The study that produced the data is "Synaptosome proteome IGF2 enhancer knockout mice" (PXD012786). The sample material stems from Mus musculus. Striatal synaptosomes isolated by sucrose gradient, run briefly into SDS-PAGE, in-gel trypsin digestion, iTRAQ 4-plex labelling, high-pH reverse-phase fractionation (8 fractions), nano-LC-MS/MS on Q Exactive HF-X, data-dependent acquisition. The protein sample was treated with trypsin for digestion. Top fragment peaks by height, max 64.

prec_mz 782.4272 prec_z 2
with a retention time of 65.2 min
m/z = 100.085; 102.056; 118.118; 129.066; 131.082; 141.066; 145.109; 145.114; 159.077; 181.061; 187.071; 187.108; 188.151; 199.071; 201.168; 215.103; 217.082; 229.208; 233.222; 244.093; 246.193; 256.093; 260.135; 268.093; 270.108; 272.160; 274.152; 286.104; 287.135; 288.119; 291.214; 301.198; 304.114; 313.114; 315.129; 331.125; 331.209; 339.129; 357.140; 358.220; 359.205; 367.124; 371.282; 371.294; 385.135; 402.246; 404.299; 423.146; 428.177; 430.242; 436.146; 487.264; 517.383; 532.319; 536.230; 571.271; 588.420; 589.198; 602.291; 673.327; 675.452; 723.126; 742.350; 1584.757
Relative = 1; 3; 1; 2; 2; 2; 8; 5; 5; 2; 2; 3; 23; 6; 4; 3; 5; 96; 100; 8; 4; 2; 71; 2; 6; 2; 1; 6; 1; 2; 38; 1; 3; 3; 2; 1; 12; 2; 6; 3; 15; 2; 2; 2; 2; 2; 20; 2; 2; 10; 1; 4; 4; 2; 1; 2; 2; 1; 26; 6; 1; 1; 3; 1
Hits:
1) (+144.10)-DVAGDASESALLK(+144.10)	99%
PTMs: an iTRAQ 4-plex tag on the N-terminus and an iTRAQ 4-plex tag on K13; Calculated mass: 1562.8395 Da; Precursor mass error: +0.2 ppm; Cleavages seen: 11 of 12; Species: Mus musculus; Precursor neutral mass: 1562.840 Da; Order not fixed by the main ion series: S7-E8
Matched peaks:
102.056  imm. E
145.109  cleaved tag
244.093  AGD internal
260.135  b1
270.108  ASE-H2O internal
272.160  SAL internal
286.104  SES-H2O internal
288.119  ASE internal
291.214  y1
304.114  SES internal
315.129  AGDA internal
331.125  GDAS internal
331.209  a2
359.205  b2
402.246  a3
404.299  y2
430.242  b3
487.264  b4
517.383  y3
588.420  y4
602.291  b5
673.327  b6
675.452  y5
742.350  b7-H2O